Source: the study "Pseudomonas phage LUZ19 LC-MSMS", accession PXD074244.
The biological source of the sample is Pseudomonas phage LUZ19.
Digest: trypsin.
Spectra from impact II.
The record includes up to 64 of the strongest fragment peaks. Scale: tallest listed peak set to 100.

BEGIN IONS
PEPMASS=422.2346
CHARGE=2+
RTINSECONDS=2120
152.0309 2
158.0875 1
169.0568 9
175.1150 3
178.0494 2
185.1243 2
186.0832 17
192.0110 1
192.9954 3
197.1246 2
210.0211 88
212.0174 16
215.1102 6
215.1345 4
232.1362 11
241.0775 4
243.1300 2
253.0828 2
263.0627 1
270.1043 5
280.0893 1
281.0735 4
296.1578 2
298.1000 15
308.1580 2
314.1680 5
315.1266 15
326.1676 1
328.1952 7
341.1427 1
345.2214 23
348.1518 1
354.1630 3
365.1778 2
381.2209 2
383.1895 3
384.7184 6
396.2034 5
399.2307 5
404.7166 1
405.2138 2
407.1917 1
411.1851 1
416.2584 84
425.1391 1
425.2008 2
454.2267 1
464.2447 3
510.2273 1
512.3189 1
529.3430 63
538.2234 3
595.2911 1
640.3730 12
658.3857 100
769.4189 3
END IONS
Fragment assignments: b2-17 (169.0568), y1 (175.1150), b2 (186.0832), y2-17 (215.1102), y2 (232.1362), internal EI (243.1300), internal EIA-18 (296.1578), b3-17 (298.1000), internal EIA (314.1680), b3 (315.1266), y3-17 (328.1952), y3 (345.2214), y7-18^2 (384.7184), y4-17 (399.2307), b4-17 (411.1851), y4 (416.2584), y5-17 (512.3189), y5 (529.3430), y6-18 (640.3730), y6 (658.3857), y7-17 (769.4189)
Candidate peptides:
#1 GQEIALGR	0.99
Modified residues: none
Formula: C35H62N12O12
Calculated mass: 842.4610 Da
Precursor mass error: -7.5 ppm
Cleavages seen: 6 of 7
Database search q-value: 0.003
Protein: Tail tubular protein B (gp34, A9J7C0)
Residues: 608-615
Precursor neutral mass: 842.455 Da